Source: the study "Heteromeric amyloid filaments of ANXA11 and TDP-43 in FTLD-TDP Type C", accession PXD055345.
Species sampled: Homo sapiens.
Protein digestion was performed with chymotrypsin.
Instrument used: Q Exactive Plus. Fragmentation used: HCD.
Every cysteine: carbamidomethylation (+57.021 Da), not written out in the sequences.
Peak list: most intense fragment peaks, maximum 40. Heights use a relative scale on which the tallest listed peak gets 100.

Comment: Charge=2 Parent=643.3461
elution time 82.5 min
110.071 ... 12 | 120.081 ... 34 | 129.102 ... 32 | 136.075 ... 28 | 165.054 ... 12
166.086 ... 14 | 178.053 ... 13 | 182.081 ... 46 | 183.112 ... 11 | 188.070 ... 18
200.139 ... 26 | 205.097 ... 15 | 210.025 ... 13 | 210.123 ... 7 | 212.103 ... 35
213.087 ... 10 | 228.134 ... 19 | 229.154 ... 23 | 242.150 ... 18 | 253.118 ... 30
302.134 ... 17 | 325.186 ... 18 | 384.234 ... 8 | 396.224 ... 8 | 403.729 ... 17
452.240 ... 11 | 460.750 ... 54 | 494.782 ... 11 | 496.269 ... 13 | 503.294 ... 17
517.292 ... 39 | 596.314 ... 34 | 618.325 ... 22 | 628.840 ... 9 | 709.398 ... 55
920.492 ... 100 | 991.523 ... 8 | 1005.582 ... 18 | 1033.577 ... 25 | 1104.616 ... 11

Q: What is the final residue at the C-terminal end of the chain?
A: Tyrosine, written Y.

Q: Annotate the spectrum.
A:
| m/z | ion |
|---|---|
| 182.081 | y1+ +Y |
| 253.118 | y2+ +A |
| 228.134 | b2+ +LN |
| 384.234 | b3+ +R |
| 596.314 | b5+ +PD |
| 709.398 | b6+ +L |
| 403.729 | b7++ +P |
| 920.492 | b8+ +N |
| 460.750 | b8++ |
| 1033.577 | b9+ +L |
| 517.292 | b9++ |
| 1104.616 | b10+ +A |
| 210.123 | b2-H2O+ |
| 452.240 | b8-NH3++ |
| 200.139 | a2+ |
| 1005.582 | a9+ |
| 212.103 | int. PN |
| 213.087 | int. PD |
| 325.186 | int. LPN |
| 396.224 | int. PNLA |
| 136.075 | Imm-Y |

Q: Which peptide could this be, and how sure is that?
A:
- LNRPDLPNLAY (almost certain)

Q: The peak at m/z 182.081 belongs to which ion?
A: m/z: 182.081 | Ion: y1+ | Description: the last residue (Y), charge 1+